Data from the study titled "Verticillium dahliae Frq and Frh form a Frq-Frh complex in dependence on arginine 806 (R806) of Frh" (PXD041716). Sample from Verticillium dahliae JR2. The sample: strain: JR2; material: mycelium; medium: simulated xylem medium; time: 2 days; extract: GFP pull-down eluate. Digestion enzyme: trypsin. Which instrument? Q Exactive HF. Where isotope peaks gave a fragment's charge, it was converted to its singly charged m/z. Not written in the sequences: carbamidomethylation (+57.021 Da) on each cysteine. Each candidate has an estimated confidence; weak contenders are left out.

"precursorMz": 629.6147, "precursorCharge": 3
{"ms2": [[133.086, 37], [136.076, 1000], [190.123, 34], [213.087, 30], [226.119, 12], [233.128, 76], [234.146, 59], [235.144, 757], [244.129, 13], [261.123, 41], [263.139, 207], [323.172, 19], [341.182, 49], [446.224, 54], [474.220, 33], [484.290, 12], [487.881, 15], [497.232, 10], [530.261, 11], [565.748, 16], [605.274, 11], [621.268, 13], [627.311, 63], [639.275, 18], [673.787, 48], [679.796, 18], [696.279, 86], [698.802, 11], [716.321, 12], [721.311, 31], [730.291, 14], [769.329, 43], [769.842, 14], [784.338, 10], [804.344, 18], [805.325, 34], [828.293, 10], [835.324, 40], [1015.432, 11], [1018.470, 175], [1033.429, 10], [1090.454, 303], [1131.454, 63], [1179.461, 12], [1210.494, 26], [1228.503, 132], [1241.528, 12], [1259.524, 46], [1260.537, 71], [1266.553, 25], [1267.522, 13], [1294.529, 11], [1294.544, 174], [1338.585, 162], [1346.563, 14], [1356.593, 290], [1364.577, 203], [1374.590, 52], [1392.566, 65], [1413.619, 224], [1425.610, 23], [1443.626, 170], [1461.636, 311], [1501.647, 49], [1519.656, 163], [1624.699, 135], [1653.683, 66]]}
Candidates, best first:
1. YVYPPFGIDFGFPDKS with a calcium ion in place of two protons (+37.947 Da) (unlocalised): 0.90
Source protein: NADP-dependent oxidoreductase domain-containing protein (BJF96_g9469, A0A2J8DSQ4)
Measured neutral mass: 1885.822 Da
Peak assignments: {"136.076": "immonium Y", "235.144": "a2", "1461.636": "y13", "1090.454": "b9", "263.139": "b2", "1364.577": "y12", "1294.544": "b11", "1443.626": "y13-18", "1624.699": "y14", "233.128": "YP-28 internal", "1653.683": "b14", "234.146": "y2", "446.224": "y4", "341.182": "PDK internal", "673.787": "y12-18^2", "261.123": "YP internal", "213.087": "PD internal", "1266.553": "a11", "804.344": "y14-17^2", "487.881": "y13^3", "1346.563": "y12-18", "244.129": "DK internal", "1267.522": "y11"}